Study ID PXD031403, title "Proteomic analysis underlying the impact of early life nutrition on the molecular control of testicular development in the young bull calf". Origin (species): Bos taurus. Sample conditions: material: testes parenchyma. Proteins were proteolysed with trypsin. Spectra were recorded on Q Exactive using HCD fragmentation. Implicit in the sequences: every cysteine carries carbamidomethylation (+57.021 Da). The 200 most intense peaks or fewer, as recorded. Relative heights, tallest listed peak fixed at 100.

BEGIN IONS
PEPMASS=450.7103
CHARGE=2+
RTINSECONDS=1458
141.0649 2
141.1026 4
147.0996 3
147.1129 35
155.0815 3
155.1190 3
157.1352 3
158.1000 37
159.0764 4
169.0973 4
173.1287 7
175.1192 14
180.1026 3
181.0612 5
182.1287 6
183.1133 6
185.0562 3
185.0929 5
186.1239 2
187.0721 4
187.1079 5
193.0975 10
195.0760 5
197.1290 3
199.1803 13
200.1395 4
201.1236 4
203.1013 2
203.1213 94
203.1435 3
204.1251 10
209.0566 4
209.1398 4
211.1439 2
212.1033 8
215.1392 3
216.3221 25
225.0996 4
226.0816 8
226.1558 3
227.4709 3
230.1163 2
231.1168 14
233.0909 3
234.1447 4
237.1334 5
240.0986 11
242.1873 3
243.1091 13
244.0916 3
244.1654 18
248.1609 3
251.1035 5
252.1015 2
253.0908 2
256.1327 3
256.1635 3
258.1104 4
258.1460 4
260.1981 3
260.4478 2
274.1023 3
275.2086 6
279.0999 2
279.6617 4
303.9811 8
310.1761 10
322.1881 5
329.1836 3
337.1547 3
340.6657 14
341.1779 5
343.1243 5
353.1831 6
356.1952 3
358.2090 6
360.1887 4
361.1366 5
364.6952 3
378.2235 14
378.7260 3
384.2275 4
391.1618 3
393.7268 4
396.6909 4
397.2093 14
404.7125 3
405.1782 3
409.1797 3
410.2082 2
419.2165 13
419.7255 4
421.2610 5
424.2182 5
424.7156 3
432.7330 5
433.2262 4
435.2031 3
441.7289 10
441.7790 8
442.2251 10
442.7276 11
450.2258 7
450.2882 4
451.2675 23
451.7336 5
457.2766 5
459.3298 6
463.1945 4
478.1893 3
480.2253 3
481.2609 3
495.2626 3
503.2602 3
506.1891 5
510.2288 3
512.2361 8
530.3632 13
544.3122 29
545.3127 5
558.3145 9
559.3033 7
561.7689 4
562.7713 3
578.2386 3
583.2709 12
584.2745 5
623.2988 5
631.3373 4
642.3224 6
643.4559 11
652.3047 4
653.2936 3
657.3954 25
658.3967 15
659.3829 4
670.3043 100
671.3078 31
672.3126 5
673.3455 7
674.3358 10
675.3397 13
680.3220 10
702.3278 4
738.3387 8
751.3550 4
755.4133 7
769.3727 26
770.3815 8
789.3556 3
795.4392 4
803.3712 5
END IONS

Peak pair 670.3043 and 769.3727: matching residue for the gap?
The residue matching the gap of 99.0684 is valine (V), residue mass 99.0684.

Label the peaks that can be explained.
y1 +K at 147.11 | y2 +Y at 310.18 | y3 +S at 397.21 | y4 +D at 512.24 | y5 +A at 583.27 | y6 +S at 670.30 | y7 +V at 769.37 | b2 +MV at 231.12 | y7-H2O at 751.36 | a2 at 203.12 | internal VSA at 258.15 | internal SAD at 274.10 | internal SADS at 361.14 | a2 isotope at 204.13 | y5 isotope at 584.27 | y6 isotope at 671.31 | y6 2nd isotope at 672.31 | y7 isotope at 770.38

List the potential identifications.
MVSADSYK
Confidence: 99%

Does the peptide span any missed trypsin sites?
No site was missed.